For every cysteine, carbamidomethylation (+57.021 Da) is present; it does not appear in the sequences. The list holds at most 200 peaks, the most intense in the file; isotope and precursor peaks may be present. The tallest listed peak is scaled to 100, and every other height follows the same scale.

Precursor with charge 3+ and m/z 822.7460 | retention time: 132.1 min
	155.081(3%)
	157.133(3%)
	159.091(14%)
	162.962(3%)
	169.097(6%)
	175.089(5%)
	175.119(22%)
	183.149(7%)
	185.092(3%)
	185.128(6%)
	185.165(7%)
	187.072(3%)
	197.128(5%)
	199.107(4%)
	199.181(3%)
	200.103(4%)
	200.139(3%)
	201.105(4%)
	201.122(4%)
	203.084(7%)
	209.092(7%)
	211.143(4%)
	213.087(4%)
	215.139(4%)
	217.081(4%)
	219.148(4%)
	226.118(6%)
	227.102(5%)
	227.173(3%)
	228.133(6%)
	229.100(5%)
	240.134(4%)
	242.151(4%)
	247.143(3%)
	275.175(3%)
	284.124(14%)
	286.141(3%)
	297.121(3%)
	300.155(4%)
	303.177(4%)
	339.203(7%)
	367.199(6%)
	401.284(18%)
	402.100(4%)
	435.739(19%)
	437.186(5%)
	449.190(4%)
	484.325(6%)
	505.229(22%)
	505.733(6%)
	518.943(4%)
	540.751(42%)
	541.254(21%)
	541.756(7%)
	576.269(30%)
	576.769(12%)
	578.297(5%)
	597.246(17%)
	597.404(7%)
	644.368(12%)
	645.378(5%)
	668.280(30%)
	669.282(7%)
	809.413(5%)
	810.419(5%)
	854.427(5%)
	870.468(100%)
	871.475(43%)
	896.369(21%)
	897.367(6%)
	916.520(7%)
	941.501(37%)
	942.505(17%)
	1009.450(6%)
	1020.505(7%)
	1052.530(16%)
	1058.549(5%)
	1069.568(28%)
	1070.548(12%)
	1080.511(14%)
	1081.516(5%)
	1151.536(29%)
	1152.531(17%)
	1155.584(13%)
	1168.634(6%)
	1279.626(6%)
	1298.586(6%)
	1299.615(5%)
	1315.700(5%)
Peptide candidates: {"ADCHLAPMIAAFVQAPEGADLLR": "99%"}
Modified residues: only the fixed ones | Theoretical neutral mass: 2465.2195 Da | Precursor error: -1.4 ppm | Matched intensity: 76% | Bonds covered: 14 of 22 | From protein: Glutathione S-transferase family protein (SPO3208, Q5LNJ6) | Location: 161-183 | Species: Ruegeria pomeroyi | Order not fixed by the main ion series: A1-D2, C3-L5, P7-M8, P16-E17, G18-D20
Fragment ions: 157.133 (int LA-CO); 169.097 (int AP); 175.119 (y1); 185.128 (int LA); 187.072 (b2); 199.107 (int PE-CO); 199.181 (int LL-CO); 200.103 (int QA); 200.139 (int VQ-CO); 201.105 (int PM-CO); 209.092 (int PE-H2O); 219.148 (int FV-CO); 227.102 (int PE); 227.173 (int LL); 228.133 (int VQ); 229.100 (int PM); 247.143 (int FV); 284.124 (int PEG); 300.155 (int ADL); 401.284 (y3); 435.739 (y8++); 505.229 (b9++); 505.733 (b9++ M+1); 540.751 (b10++); 541.254 (b10++ M+1); 541.756 (b10++ M+2); 576.269 (b11++); 576.769 (b11++ M+1); 597.246 (b5); 644.368 (y6); 668.280 (b6); 669.282 (b6 M+1); 870.468 (y8); 871.475 (y8 M+1); 896.369 (b8); 897.367 (b8 M+1); 941.501 (y9); 942.505 (y9 M+1); 1009.450 (b9); 1052.530 (y10-NH3); 1069.568 (y10); 1080.511 (b10); 1081.516 (b10 M+1); 1151.536 (b11); 1152.531 (b11 M+1); 1168.634 (y11); 1298.586 (b12); 1315.700 (y12)

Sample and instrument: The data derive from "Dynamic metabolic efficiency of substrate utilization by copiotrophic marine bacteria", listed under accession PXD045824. Species listed for the study: Alteromonas macleodii and Ruegeria pomeroyi DSS-3. Sample details: strain: DSS-3; material: cells; medium: acetate. Enzymatic digestion was performed using trypsin. The experiment used Orbitrap Fusion as its mass spectrometer.